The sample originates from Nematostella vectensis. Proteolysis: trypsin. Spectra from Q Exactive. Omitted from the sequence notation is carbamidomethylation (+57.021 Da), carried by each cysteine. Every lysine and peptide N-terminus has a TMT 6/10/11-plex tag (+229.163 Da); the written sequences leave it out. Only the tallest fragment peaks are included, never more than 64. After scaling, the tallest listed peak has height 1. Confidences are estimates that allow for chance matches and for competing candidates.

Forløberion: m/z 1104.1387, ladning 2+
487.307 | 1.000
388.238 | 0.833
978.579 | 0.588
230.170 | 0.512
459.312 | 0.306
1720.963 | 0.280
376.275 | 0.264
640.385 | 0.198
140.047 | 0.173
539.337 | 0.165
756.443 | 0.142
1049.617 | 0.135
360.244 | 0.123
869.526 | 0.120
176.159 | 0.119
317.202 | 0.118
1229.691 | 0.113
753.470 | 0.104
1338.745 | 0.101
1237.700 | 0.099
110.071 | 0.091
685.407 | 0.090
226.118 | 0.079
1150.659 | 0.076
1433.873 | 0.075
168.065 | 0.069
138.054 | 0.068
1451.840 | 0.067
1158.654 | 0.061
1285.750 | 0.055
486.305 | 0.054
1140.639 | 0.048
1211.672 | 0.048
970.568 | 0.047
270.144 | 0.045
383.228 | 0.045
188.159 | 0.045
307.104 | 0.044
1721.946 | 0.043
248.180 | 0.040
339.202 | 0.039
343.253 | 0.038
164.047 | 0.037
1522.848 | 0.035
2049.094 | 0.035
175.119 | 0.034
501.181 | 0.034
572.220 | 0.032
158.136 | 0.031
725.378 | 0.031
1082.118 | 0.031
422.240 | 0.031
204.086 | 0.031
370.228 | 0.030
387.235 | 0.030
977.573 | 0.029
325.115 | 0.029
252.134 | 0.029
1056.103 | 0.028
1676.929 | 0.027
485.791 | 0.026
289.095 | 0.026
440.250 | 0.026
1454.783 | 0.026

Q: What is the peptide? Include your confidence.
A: SAVPTALTSTAPQLTYK
How sure: firm, 99%
Other contenders: -

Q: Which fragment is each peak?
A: int(PQ) (226.118), tag ion (230.170), int(PTA-H2O) (252.134), int(PTA) (270.144), b1 (317.202), int(PQL) (339.202), a2 (360.244), b2-H2O (370.228), y1 (376.275), int(PTAL) (383.228), b2 (388.238), int(PQLT) (440.250), a3 (459.312), b3 (487.307), y2 (539.337), y3 (640.385), b5 (685.407), y4 (753.470), b6 (756.443), b7 (869.526), b8 (970.568), y6 (978.579), y7 (1049.617), b10-H2O (1140.639), y8 (1150.659), b10 (1158.654), b11-H2O (1211.672), b11 (1229.691), y9 (1237.700), y10 (1338.745), y11 (1451.840), y14 (1720.963)

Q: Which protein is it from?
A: Nucleoporin NSP1-like C-terminal domain-containing protein (NEMVEDRAFT_v1g233147, A7SFN3), residues 284 to 300.

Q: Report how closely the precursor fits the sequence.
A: Taking 1104.1380 as the calculated m/z, the error equals +0.6 ppm.

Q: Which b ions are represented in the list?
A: b1, b2, b3, b5, b6, b7, b8, b10 and b11.